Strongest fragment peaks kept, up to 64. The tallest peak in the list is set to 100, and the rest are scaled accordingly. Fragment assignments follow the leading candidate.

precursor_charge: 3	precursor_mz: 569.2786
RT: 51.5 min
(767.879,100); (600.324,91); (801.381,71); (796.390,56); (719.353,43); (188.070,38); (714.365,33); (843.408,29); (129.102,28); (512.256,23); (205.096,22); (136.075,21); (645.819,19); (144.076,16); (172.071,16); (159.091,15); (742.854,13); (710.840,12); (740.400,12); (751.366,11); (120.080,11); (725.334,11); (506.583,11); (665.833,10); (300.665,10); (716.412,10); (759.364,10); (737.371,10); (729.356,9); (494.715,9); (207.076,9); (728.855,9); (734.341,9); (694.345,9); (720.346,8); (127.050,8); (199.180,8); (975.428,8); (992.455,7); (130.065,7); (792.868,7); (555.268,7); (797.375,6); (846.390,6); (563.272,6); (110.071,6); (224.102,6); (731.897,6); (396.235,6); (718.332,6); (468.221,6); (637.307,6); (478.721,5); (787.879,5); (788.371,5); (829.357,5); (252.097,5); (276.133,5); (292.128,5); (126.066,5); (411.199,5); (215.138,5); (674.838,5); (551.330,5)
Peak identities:
y1	205.096
y2	276.133
y5	600.324
y5(2+)	300.665
y6	714.365
y7	843.408
y10(2+)	645.819
y11(2+)	719.353
y12(2+)	767.879
y12(3+)	512.256
y13(2+)	796.390
b2	172.071
b8	992.455
b13(2+)	751.366
y10-NH3(2+)	637.307
y11-NH3(2+)	710.840
y12-NH3(2+)	759.364
y13-NH3(2+)	787.879
b3-NH3	252.097
b5-NH3	555.268
b6-NH3	718.332
b7-NH3	846.390
b8-NH3	975.428
b13-NH3(2+)	742.854
a2	144.076
precursor-H2O(3+)	563.272
int(YQ)	292.128
int(PRAA)	396.235
immonium F	120.080
immonium Y	136.075
immonium W	159.091
Leading candidate: NGPFRYQENPRAAW (very high, 99%)
Modifications: none
Calculated monoisotopic mass: 1704.8121 Da
Bond coverage: 9 of 13
From protein: Semaphorin-5B (SEMA5B, Q9P283)
Residues whose order the peaks leave open: R5-Q7, P10-A12

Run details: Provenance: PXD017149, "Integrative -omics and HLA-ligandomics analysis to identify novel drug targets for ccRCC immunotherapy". Sampled organism(s): Homo sapiens. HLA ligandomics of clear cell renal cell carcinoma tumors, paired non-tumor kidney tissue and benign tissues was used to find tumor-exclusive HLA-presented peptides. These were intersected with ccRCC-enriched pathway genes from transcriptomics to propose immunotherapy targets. Conditions of this sample: material: tumor tissue; clinical group: clear cell renal cell carcinoma; extract: HLA class II peptides (Tü39 and L243 immunoprecipitation). There was no protease digestion in this experiment. The spectra come from LTQ Orbitrap, and fragmentation was by HCD.